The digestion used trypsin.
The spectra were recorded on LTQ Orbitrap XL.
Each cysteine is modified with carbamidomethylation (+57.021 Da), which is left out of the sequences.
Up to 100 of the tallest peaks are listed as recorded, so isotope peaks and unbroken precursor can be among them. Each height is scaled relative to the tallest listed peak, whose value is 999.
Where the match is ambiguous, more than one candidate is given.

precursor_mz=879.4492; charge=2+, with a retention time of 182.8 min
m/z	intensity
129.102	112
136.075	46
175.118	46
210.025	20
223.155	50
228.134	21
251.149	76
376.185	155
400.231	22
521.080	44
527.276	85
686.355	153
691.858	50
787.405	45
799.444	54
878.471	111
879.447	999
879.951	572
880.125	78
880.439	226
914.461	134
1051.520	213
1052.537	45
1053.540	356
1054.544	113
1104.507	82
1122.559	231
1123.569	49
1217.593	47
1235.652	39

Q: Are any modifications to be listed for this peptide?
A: No, none.

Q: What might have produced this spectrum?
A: FLDFLAHDIATNPQR
Match confidence: secure
Close rivals: -

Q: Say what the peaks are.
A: 175.118 = y1+, 376.185 = b3+, 400.231 = y3+, 686.355 = y6+, 691.858 = y12++, 799.444 = y7+, 879.447 = prec++, 879.951 = prec++ iso1, 914.461 = y8+, 1051.520 = y9+, 1122.559 = y10+, 1123.569 = y10+ iso1, 1235.652 = y11+

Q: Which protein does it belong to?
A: HtrA suppressor protein sohA (PP_1268, Q88NE4), residues 83 to 97.

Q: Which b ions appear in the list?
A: b3.

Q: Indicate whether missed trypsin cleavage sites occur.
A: No site was missed.